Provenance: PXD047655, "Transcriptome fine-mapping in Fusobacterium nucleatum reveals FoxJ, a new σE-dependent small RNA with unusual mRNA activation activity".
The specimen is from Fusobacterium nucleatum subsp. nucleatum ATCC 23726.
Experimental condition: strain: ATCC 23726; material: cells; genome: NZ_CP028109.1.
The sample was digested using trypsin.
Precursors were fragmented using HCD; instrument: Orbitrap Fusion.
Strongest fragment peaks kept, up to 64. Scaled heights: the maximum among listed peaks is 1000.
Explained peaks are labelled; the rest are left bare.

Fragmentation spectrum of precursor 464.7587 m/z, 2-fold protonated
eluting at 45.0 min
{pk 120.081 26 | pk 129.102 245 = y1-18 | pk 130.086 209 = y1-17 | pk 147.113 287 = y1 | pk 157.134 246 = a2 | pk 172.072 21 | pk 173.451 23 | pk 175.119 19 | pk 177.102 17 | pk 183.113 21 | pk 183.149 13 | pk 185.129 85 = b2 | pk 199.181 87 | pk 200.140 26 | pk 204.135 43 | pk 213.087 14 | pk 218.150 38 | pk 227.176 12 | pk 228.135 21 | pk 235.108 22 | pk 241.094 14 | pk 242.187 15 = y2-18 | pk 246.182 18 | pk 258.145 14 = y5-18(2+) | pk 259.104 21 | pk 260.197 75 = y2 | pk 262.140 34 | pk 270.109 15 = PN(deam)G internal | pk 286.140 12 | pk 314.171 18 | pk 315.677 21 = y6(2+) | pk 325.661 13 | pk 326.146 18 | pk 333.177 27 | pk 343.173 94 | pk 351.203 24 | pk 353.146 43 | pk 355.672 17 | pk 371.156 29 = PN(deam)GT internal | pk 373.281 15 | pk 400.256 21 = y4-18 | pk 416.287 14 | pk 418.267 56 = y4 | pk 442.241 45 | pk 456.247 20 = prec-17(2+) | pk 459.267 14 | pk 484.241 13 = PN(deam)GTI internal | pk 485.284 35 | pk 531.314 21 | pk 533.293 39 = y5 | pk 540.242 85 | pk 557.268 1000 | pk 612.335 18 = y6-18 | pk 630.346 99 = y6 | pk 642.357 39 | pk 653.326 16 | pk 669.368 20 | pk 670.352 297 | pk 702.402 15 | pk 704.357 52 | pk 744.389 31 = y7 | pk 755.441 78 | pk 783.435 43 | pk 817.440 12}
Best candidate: ALNPN(deam)GTIK
Assignment confidence: very high
Runners-up: n/a
Mods: deamidation on N5 | Monoisotopic mass: 927.5025 Da | Precursor mass error: +0.3 ppm | Matched intensity: 38% | Backbone bonds with an ion: 6 of 8 | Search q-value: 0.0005 | Observed mass: 927.503 Da